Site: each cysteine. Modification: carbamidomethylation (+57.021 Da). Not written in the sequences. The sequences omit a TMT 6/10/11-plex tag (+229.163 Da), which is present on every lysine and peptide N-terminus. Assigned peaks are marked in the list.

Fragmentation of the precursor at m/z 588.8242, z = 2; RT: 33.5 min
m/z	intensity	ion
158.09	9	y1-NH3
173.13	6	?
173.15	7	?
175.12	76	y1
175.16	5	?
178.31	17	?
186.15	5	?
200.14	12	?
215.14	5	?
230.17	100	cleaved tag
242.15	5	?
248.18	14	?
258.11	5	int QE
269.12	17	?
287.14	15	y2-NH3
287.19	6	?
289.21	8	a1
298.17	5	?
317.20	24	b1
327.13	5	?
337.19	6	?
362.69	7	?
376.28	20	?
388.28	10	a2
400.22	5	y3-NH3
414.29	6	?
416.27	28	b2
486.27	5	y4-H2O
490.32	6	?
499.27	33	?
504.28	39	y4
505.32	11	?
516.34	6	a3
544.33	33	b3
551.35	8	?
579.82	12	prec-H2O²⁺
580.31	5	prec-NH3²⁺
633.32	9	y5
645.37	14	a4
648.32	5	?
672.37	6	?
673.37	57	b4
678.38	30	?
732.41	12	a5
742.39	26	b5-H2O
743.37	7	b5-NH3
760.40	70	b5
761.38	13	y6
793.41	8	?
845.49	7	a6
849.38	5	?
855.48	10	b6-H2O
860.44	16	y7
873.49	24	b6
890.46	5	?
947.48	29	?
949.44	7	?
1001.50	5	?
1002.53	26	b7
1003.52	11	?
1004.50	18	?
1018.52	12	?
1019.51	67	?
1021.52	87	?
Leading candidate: SVQESLER
Match probability: 0.99
Formula: C46[13C]4H86N13[15N]O18; Monoisotopic mass: 1175.6349 Da; Mass error: -0.9 ppm; Backbone bonds with an ion: 7 of 7; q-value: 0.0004; Source protein: Glutamate dehydrogenase 1, mitochondrial (Glud1, P26443); Peptide ends: one end was not made by the enzyme; Order taken from the database: none

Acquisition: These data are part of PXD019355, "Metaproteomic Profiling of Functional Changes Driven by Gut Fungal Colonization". The sample was obtained from Mus musculus. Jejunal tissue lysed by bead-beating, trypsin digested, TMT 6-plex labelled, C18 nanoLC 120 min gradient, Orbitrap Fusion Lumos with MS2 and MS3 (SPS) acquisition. Digested with trypsin. Acquisition: HCD on Orbitrap Fusion Lumos.